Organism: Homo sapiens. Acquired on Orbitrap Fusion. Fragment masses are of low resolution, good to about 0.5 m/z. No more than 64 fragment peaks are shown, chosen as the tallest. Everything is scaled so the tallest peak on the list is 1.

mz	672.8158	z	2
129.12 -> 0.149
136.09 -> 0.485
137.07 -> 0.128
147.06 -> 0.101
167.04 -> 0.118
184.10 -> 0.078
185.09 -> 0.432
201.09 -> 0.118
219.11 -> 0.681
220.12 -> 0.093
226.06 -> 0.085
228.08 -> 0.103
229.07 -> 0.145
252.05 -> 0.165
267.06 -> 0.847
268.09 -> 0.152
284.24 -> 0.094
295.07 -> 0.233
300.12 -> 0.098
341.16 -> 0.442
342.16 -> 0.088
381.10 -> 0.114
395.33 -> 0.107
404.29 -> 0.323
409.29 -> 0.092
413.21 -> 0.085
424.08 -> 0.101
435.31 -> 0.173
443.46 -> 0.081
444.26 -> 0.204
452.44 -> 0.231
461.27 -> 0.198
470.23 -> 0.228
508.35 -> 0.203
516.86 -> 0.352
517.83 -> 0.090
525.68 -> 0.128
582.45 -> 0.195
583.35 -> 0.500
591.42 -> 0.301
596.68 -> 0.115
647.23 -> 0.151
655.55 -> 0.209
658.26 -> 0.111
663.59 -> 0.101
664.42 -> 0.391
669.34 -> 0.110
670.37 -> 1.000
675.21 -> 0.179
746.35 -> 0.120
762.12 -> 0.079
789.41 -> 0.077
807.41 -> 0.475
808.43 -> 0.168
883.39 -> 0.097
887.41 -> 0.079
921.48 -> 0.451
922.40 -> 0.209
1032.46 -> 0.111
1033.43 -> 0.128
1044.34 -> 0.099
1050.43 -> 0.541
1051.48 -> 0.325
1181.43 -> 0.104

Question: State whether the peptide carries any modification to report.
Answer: Yes, it carries a heavy SILAC label on R11.

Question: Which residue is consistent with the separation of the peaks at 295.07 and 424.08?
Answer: Between the peaks lies a gap of 129.01, matching glutamate (E), for which the residue mass is 129.04.

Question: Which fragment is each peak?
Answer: 185.09 y1, 284.24 y2, 341.16 y3, 470.23 y4, 583.35 y5, 670.37 y6, 807.41 y7, 404.29 y7++, 921.48 y8, 461.27 y8++, 1050.43 y9, 525.68 y9++, 1181.43 y10, 591.42 y10++, 295.07 b2, 424.08 b3, 675.21 b5, 762.12 b6, 167.04 y1-H2O, 789.41 y7-H2O, 1032.46 y9-H2O, 658.26 b5-NH3, 1044.34 b9-NH3, 267.06 a2, 647.23 a5, 1033.43 y9-NH3 or a9, 808.43 y7 isotope, 922.40 y8 isotope, 1051.48 y9 isotope

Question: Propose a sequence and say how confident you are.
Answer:
  YMENHSIEGVR(+10.01) [high, 99%]